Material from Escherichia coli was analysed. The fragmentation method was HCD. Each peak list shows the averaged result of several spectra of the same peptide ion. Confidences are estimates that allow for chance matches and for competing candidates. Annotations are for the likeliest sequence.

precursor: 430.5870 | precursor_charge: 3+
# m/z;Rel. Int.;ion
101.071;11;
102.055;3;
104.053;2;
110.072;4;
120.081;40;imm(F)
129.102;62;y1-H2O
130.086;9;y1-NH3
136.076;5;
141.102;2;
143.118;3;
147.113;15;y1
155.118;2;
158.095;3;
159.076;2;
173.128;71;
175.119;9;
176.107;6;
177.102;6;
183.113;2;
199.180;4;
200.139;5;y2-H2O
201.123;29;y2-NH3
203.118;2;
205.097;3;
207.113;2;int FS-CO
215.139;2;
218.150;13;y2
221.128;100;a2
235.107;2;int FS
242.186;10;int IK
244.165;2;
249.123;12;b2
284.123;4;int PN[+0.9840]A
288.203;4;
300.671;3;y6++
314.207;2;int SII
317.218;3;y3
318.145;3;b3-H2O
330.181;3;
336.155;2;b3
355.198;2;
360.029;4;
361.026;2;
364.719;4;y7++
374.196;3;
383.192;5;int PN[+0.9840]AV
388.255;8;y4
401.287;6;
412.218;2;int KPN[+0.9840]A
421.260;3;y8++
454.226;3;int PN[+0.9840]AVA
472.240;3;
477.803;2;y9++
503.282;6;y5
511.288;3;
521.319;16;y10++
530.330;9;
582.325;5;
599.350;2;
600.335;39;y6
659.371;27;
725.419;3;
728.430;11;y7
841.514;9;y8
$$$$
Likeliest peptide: TFSIIKPN[+0.9840]AVAK
Assignment confidence: 0.99
Modifications: deamidation on N8
Formula: C60H100N14O17
Calculated monoisotopic mass: 1288.7391 Da
Cleavages seen: 10 of 11
Species: Escherichia coli
Order not fixed by the main ion series: T1-F2